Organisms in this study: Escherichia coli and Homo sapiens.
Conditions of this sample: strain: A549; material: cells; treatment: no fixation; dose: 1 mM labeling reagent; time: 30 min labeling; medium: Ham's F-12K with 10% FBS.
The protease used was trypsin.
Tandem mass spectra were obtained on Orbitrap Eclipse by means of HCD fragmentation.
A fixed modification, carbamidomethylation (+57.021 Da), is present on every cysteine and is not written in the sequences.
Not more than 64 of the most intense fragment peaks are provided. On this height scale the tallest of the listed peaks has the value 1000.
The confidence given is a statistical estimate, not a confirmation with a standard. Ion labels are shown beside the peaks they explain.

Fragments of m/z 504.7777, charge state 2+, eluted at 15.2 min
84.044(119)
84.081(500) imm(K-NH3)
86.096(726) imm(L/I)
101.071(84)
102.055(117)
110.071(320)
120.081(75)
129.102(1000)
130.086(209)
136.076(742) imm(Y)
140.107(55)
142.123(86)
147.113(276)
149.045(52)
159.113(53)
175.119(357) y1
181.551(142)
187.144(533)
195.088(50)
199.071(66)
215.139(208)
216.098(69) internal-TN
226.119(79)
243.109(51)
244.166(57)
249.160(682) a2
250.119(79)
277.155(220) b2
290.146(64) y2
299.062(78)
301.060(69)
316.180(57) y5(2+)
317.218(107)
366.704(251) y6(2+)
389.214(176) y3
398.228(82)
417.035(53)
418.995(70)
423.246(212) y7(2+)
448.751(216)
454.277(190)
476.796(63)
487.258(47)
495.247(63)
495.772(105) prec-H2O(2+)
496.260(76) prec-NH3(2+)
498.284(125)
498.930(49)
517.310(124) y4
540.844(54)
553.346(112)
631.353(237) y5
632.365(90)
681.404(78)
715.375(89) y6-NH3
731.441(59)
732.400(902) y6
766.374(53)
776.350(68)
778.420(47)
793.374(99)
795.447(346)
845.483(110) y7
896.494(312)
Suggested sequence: YLTNKVDR
Confidence: 99%
Formula: C44H73N13O14 | Theoretical neutral mass: 1007.5400 Da | Cleavages seen: 7 of 7 | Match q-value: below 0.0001 | Source protein: Phosphoribosylformylglycinamidine synthase (PFAS, O15067) | Location: 679-686 | Organism: Homo sapiens | Precursor neutral mass: 1007.541 Da
Another precursor seems to contribute: ITNQVHGLK, charge 2, m/z 505.29; its peaks: 147.113: y1, 215.139: b2, 317.218: y3, 454.277: y4, 553.346: y5, 681.404: y6, 795.447: y7, 896.494: y8